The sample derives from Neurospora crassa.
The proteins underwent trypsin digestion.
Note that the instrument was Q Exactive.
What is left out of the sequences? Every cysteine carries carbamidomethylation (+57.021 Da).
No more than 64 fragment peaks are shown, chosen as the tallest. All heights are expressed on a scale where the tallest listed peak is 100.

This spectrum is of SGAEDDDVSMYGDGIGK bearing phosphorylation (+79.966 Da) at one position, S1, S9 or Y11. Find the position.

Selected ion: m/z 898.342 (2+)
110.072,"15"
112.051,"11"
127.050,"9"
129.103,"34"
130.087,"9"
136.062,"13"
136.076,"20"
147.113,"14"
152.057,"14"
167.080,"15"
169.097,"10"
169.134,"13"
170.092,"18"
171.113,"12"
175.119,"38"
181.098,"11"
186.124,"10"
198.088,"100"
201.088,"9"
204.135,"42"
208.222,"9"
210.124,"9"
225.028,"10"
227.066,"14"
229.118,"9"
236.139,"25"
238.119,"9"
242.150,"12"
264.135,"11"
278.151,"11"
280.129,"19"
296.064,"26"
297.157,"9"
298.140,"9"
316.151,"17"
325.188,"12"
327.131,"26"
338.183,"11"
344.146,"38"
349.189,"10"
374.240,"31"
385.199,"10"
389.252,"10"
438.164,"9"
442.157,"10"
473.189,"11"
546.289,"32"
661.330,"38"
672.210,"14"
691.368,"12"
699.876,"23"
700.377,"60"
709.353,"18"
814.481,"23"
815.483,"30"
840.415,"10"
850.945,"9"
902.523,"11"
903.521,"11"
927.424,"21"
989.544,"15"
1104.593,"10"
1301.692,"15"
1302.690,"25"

S1 is the modified position, so the peptide reads S(ph)GAEDDDVSMYGDGIGK. S1 fits b2 at 225.028, b3 at 296.064 and y9 at 927.424; the alternative, S9, fails to. Judged by b3 at 296.064, y7 at 709.353 and y9 at 927.424, the fit is to S1 and not to Y11.

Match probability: 99%
Assigned peaks:
198.088	b3-H3PO4
204.135	y2
129.103	y1-H2O
546.289	y6
374.240	y4
327.131	b4-H3PO4
296.064	b3
927.424	y9
136.076	immonium Y
709.353	y7
672.210	b7-H3PO4
147.113	y1
225.028	b2
186.124	y2-H2O
442.157	b5-H3PO4
127.050	b2-H3PO4
130.087	y1-NH3